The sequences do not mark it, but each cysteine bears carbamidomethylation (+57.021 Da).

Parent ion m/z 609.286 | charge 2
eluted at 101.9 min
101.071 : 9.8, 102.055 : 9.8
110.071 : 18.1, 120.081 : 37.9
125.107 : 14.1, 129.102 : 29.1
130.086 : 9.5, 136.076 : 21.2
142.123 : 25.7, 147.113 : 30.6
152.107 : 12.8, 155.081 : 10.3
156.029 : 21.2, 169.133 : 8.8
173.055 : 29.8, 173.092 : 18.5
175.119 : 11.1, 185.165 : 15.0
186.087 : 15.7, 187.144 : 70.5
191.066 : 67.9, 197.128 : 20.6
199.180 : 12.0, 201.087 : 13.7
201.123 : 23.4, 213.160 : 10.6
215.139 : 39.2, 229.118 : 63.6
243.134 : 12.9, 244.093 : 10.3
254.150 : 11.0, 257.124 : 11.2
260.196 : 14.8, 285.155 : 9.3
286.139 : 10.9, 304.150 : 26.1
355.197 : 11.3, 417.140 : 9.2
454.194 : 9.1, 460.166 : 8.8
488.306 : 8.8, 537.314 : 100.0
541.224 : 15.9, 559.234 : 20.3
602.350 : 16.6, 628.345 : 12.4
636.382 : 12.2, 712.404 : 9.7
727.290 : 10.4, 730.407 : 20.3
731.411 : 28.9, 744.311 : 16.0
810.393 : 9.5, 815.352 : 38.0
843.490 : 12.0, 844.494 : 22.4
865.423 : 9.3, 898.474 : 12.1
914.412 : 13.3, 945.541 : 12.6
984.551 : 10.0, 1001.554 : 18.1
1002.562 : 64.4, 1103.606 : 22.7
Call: AEGSDVANAVLDG (99%)
PTMs: none; Share of listed intensity explained: 24%; Protein match: Pyruvate kinase PKM (PKM, P14618); Termini: one end was not made by the enzyme; Order not fixed by the main ion series: A1-E2, G3-D5, A7-N8, D12-G13
Matched peaks: {"y2": 191.07, "b9": 815.35, "y2-H2O": 173.06, "y3": 304.15, "b6": 559.23, "a2": 173.09, "b8": 744.31, "b6-H2O": 541.22, "b2": 201.09, "b10": 914.41, "internal-ANA": 257.12, "y3-H2O": 286.14, "b8-NH3": 727.29, "immonium E": 102.06, "internal-VAN": 285.16, "b5": 460.17}

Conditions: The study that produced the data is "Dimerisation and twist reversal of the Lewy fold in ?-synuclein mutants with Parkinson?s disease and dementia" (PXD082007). The analysed material came from Homo sapiens. Sample conditions: material: brain; extract: sarkosyl-insoluble fraction; clinical group: Parkinson's disease; method: label-free LC-MS/MS, Q Exactive Plus. Digest: trypsin. The experiment used HCD for fragmentation.